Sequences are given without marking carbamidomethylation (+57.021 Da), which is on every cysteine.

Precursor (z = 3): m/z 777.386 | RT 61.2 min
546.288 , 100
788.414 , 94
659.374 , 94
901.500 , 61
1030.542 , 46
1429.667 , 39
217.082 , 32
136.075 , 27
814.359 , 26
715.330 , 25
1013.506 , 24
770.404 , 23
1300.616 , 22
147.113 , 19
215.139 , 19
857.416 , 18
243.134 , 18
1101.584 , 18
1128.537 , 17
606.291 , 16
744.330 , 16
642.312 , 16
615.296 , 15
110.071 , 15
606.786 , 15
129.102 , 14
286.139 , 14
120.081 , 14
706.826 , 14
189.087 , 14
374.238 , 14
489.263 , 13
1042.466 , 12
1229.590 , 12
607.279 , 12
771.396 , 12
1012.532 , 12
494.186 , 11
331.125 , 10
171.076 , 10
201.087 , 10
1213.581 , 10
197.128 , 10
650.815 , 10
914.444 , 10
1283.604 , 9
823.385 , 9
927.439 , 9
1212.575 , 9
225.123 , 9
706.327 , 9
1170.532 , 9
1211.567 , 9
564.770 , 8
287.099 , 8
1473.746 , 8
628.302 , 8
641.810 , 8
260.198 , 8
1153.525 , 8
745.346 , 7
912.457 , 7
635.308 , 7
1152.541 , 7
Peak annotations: y1 (147.11) | y2 (260.20) | y3 (374.24) | y4 (489.26) | y5 (546.29) | y6 (659.37) | y7 (788.41) | y8 (901.50) | y9 (1030.54) | y10 (1101.58) | y14 (1473.75) | b2 (217.08) | b3 (331.13) | b4 (494.19) | b5 (607.28) | b6 (744.33) | b7 (857.42) | b8 (914.44) | b9 (1013.51) | b10 (1128.54) | b10 2+ (564.77) | b11 (1229.59) | b11 2+ (615.30) | b12 (1300.62) | b12 2+ (650.82) | b13 (1429.67) | b13 2+ (715.33) | y1-H2O (129.10) | y7-H2O (770.40) | y9-H2O (1012.53) | b11-H2O (1211.57) | b11-H2O 2+ (606.29) | b11-NH3 2+ (606.79) | b12-NH3 (1283.60) | b12-H2O 2+ (641.81) | b13-H2O 2+ (706.33) | b13-NH3 2+ (706.83) | a2 (189.09) | internal AE (201.09) | internal EL-CO (215.14) | internal EL-H2O (225.12) | internal EL (243.13) | internal LGD (286.14) | internal GDN (287.10) | Imm-H (110.07) | Imm-Y (136.08) | b11-H2O isotope (1212.58) | b11-H2O 2nd isotope (1213.58)
Putative IDs:
1) TN[Deamidated]NYIHIGVDTAELELGDNLK [95%]
PTMs: deamidation on N2
Elemental formula: C101H160N26O37
Theoretical neutral mass: 2329.1438 Da
Matched intensity: 86%
Bonds covered: 19 of 20
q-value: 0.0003
Precursor neutral mass: 2329.136 Da

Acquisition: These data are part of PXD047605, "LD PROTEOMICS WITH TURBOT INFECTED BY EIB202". The material is from Scophthalmus maximus. Sample conditions: material: liver lipid droplets; time: 48 hours post-injection; treatment: PBS injection (control). Protein cleavage by trypsin. Fragmentation by HCD; spectra measured on Q Exactive HF.